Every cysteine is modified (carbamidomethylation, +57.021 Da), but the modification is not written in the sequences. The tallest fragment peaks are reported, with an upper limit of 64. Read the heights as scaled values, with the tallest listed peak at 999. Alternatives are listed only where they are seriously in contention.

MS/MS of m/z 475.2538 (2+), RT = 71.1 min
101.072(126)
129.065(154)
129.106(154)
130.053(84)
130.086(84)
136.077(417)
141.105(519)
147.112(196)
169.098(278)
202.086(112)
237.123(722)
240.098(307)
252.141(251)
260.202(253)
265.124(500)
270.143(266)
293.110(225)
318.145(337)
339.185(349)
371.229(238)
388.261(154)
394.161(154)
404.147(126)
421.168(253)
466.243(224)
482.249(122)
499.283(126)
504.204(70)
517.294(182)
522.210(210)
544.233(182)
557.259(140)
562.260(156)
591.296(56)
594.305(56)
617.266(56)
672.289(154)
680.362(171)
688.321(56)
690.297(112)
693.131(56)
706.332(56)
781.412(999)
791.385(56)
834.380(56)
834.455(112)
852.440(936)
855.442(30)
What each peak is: 147.112 is y1 +K, 260.202 is y2 +I, 388.261 is y3 +Q, 517.294 is y4 +E, 680.362 is y5 +Y, 781.412 is y6 +T, 852.440 is y7 +A, 169.098 is b2 +PA, 270.143 is b3 +T, 562.260 is b5 +YE, 690.297 is b6 +Q, 130.086 is y1-NH3, 371.229 is y3-NH3, 499.283 is y4-H2O, 544.233 is b5-H2O, 672.289 is b6-H2O, 141.105 is a2, 466.243 is precursor-H2O++, 394.161 is internal TYE, 101.072 is Q immonium, 136.077 is Y immonium
Assignment: PATYEQIK (confidence 99%)
PTMs: none
Calculated monoisotopic mass: 948.4916 Da
Matched intensity: 56%
Bonds covered: 7 of 7
Observed mass: 948.493 Da

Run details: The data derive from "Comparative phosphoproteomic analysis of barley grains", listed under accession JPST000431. The sample: organism: Hordeum vulgare; material: seed embryo; extract: phosphopeptide enrichment (HAMMOC). Digested with trypsin. MS/MS acquired on TripleTOF 5600.